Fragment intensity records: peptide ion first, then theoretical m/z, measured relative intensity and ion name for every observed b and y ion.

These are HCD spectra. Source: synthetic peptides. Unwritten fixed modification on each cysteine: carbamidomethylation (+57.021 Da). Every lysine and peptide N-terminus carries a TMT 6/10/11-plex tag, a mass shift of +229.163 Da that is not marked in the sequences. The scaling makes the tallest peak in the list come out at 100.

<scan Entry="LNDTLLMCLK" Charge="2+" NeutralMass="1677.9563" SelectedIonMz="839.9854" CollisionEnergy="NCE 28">
<moz>343.254 376.276 457.297 489.360 572.324 649.390 673.372 780.431 786.456 893.515 899.540 1006.599 1030.580 1107.647 1190.611 1222.674 1303.695 1336.717</moz>
<i>36 39 11 18 100 25 14 32 25 21 29 11 14 46 7 7 7 18</i>
<label>"b1" "y1" "b2" "y2" "b3" "y3" "b4" "y4" "b5" "y5" "b6" "y6" "b7" "y7" "b8" "y8" "b9" "y9"</label>
</scan>

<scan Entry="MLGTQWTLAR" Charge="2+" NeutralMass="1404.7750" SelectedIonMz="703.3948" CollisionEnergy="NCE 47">
<moz>175.119 246.156 359.240 361.211 438.240 460.288 474.295 531.316 632.364 646.367 760.422 774.426 875.473 932.495 946.502 1045.579 1047.549</moz>
<i>100 14 9 62 2 5 22 23 18 3 19 1 1 2 2 2 1</i>
<label>"y1" "y2" "y3" "b1" "y7²⁺" "y4" "b2" "b3" "b4" "y5" "b5" "y6" "y7" "y8" "b6" "y9" "b7"</label>
</scan>

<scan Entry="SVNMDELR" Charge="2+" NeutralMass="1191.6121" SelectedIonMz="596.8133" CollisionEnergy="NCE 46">
<moz>175.119 288.203 317.202 416.271 417.246 530.314 532.273 661.354 663.313 776.381 876.424 905.424</moz>
<i>100 78 42 25 39 65 5 12 4 58 5 8</i>
<label>"y1" "y2" "b1" "b2" "y3" "b3" "y4" "b4" "y5" "b5" "y7" "b6"</label>
</scan>

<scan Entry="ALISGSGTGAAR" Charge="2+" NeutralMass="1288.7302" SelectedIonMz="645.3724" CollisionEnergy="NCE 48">
<moz>175.119 246.156 301.207 317.193 374.215 414.291 475.262 527.375 532.284 614.407 619.316 671.429 676.337 758.461 763.369 815.482 876.453 973.552 989.537</moz>
<i>66 6 100 3 9 70 5 32 5 13 4 16 6 8 13 8 6 3 6</i>
<label>"y1" "y2" "b1" "y3" "y4" "b2" "y5" "b3" "y6" "b4" "y7" "b5" "y8" "b6" "y9" "b7" "y10" "b9" "y11"</label>
</scan>

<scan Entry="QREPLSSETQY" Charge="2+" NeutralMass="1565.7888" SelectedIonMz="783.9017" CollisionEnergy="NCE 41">
<moz>182.081 310.140 358.229 411.187 427.258 470.774 514.330 578.812 629.335 643.372 693.365 740.425 853.509 940.541 1027.573 1156.616 1209.575 1257.664</moz>
<i>53 9 49 2 28 40 40 100 32 49 13 11 17 13 17 43 4 9</i>
<label>"y1" "y2" "b1" "y3" "b5²⁺" "b6²⁺" "b2" "b8²⁺" "b9²⁺" "b3" "b10²⁺" "b4" "b5" "b6" "b7" "b8" "y10" "b9"</label>
</scan>

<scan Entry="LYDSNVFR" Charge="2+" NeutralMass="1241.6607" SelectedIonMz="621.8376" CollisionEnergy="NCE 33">
<moz>175.119 343.254 621.345 622.331 822.419 900.421 921.488</moz>
<i>6 2 10 100 2 1 2</i>
<label>"y1" "b1" "b3" "y5" "b5" "y7" "b6"</label>
</scan>

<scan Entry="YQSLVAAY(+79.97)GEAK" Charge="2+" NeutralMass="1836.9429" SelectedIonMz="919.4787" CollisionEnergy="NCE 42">
<moz>376.276 393.234 447.313 521.292 576.355 608.324 633.377 721.408 820.477 876.407 891.514 947.444 962.551 1018.481 1117.549</moz>
<i>60 79 53 77 10 100 29 73 47 8 27 10 12 11 4</i>
<label>"y1" "b1" "y2" "b2" "y3" "b3" "y4" "b4" "b5" "y5" "b6" "y6" "b7" "y7" "y8"</label>
</scan>